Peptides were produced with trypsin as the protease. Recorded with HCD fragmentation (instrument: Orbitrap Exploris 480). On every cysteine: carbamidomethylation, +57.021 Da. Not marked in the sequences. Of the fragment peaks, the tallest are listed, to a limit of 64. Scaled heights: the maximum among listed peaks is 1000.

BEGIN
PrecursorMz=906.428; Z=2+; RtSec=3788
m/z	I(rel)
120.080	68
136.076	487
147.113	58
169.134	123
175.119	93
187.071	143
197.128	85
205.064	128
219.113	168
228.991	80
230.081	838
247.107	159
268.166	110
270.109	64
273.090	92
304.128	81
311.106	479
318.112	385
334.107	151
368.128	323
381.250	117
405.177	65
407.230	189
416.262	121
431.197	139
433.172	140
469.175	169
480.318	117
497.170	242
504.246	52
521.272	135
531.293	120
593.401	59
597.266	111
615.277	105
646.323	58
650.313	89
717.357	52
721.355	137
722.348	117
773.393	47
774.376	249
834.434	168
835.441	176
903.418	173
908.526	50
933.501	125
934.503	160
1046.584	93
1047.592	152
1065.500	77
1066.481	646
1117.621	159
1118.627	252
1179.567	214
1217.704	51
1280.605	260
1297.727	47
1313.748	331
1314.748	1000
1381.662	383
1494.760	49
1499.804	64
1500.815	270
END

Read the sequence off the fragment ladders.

Precursor m/z = 906.428, charge = 2+, neutral mass = 1810.841 Da.

y ions read from the C-terminal end; the starting point is water plus a proton (19.018):
y1 175.119: +156.101 = R
y3 416.262: +241.143 = a mass that would fit L/I + Q
y4 531.293: +115.031 = D
y5 646.323: +115.030 = a mass that would fit D
y6 717.357: +71.034 = A
y7 774.376: +57.019 = G
y8 903.418: +129.042 = E
y9 1066.481: +163.063 = Y
y10 1179.567: +113.086 = L/I
y11 1280.605: +101.038 = T
y12 1381.662: +101.057 = T
From the last y ion to the whole peptide (MH+): 430.19 = an unassigned stretch

Start at 1.007 (a proton) and follow the b series from the N-terminus:
b? 187.071: +186.064 = a mass that would fit W, or A + D, or E + G
b? 318.112: +131.041 = M
b? 431.197: +113.085 = L/I

That gives {186.064}MLTTLYEGA{115.030}D{241.143}R; these steps do not settle the rest. I and L are not distinguished.

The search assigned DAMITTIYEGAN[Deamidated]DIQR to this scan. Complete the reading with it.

- DA: calculated 186.064, observed 186.064
- N[Deamidated]: calculated 115.027, observed 115.030
- IQ: calculated 241.143, observed 241.143
Calculated mass 1810.841 Da; observed 1810.841 Da.

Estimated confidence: 0.98
Fragment assignments: 136.076 = immonium Y, 175.119 = y(1), 187.071 = b(2), 318.112 = b(3), 416.262 = y(3), 431.197 = b(4), 531.293 = y(4), 615.277 = b(6)-18, 646.323 = y(5), 717.357 = y(6), 774.376 = y(7), 903.418 = y(8), 1066.481 = y(9), 1179.567 = y(10), 1280.605 = y(11), 1381.662 = y(12)